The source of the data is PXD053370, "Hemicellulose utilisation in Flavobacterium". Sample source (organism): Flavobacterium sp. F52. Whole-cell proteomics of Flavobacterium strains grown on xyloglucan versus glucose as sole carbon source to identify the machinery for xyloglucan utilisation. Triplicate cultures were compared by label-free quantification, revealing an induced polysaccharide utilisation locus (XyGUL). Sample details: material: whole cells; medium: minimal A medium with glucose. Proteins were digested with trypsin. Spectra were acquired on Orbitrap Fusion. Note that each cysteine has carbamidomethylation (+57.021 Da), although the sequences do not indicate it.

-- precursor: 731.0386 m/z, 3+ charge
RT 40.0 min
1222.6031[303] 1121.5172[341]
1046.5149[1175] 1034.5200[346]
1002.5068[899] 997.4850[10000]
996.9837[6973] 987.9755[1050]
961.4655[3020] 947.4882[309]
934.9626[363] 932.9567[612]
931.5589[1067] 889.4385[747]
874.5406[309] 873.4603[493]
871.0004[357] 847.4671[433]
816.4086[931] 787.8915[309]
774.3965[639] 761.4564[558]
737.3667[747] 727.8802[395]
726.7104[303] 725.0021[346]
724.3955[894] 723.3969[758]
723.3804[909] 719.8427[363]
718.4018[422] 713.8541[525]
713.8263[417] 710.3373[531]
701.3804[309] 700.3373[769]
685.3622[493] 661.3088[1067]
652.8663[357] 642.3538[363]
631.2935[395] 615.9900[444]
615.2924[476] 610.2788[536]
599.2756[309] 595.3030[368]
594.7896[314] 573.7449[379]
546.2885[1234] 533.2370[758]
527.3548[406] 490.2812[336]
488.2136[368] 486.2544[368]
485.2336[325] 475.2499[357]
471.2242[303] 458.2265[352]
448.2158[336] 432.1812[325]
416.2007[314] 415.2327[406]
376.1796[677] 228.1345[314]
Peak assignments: 376.18 = y3 +DNK, 475.25 = y4 +V, 546.29 = y5 +A, 661.31 = y6 +D, 774.40 = y7 +L, 873.46 = y8 +V, 1002.51 = y9 +E, 1222.60 = y11 +GY, 889.44 = y16++, 932.96 = y17++ +S, 961.47 = y18++ +G, 996.98 = y19++ +A, 1046.51 = y20++ +V, 595.30 = b12++, 458.23 = y4-NH3, 987.98 = y19-H2O++, 228.13 = internal VAG, 997.49 = y19++ iso1
Best candidate: VVAGSFGTHIGYEVLDAVDNK (confidence 0.99)
PTMs: none
Chemical formula: C98H151N25O32
Calculated mass: 2190.0957 Da
Share of listed intensity explained: 59%
Backbone bonds with an ion: 13 of 20
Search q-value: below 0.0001
Residues whose order the peaks leave open: F6-I10, G11-Y12, D19-K21